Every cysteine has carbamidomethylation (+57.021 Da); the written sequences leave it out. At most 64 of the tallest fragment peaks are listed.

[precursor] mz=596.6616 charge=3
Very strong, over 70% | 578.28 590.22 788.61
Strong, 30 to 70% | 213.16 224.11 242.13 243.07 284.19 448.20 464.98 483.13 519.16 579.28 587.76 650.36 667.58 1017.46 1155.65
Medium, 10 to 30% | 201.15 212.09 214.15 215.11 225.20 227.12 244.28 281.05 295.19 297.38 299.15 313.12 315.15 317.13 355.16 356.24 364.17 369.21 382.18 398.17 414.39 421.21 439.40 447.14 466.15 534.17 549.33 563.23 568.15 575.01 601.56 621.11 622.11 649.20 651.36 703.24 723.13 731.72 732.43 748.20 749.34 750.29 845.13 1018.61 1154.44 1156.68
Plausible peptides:
- VLLEMGKGEQIAGSSIR (secure)
Modified residues: none; Formula: C76H134N22O25S; Backbone bonds with an ion: 8 of 16; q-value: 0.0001; Protein: Putative cysteine desulfurase IscS 2 (iscS2, O34874); Location: 334-350; Organism: Bacillus subtilis; Stretches of unproven order: M5-K7, G8-Q10, G13-R17
Explained peaks: 519.16 y5 | 590.22 y6 | 703.24 y7 | 1017.46 y10 | 667.58 y13²⁺ | 731.72 y14²⁺ | 788.61 y15²⁺ | 845.13 y16²⁺ | 213.16 b2 | 568.15 b5-H2O | 534.17 b10-H2O²⁺ | 1018.61 y10 iso1

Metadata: The sample comes from Bacillus subtilis subsp. subtilis NCIB 3610 = ATCC 6051 = DSM 10. The sample was digested using trypsin. Fragmentation | HCD. The fragment scans are low resolution (about ±0.5 m/z).